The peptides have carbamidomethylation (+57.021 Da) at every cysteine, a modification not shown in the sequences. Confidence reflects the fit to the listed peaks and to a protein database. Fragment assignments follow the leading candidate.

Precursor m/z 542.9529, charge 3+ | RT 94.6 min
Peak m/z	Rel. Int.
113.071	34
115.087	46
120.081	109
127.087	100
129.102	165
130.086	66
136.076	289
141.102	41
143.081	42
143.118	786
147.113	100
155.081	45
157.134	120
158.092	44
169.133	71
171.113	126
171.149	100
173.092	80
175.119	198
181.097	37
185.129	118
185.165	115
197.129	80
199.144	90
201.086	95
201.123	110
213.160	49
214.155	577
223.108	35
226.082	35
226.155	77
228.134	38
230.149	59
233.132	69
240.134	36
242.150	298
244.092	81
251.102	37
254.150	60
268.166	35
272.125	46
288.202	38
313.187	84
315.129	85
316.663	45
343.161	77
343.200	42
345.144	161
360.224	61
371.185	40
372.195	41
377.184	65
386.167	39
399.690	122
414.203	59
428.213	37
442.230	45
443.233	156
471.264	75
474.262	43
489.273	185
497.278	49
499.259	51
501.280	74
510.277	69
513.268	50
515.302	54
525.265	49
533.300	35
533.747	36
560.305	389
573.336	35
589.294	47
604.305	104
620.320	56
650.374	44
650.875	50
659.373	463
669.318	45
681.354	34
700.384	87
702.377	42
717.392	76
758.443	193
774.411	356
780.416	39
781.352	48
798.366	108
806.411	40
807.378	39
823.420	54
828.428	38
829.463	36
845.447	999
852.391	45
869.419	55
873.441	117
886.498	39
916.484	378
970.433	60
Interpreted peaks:
659.37 → y6
560.31 → y5
758.44 → y7
489.27 → y4
129.10 → y1-H2O
157.13 → a2
185.13 → b2
798.37 → b9
147.11 → y1
315.13 → internal-AEN
343.16 → internal-ENV
471.26 → y4-H2O
130.09 → y1-NH3
360.22 → y3
869.42 → b10
499.26 → b5
781.35 → b9-NH3
852.39 → b10-NH3
343.20 → y3-NH3
886.50 → y9
386.17 → internal-AENA
228.13 → internal-GAV
428.21 → b4
Peptide call: IAENAGANGAVVAENVK
Assignment confidence: 0.99
Other possibilities: n/a
Modified residues: none; Calculated mass: 1625.8373 Da; Share of listed intensity explained: 24%; Bond coverage: 11 of 16; Precursor neutral mass: 1625.837 Da

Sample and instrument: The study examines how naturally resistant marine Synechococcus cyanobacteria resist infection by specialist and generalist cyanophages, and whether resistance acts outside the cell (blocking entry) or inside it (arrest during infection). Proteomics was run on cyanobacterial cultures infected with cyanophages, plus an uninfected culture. Experimental condition: organism: Synechococcus; treatment: cyanophage infection. Proteins were cut into peptides with trypsin. Peptides were fragmented with HCD and the spectra were recorded on Q Exactive.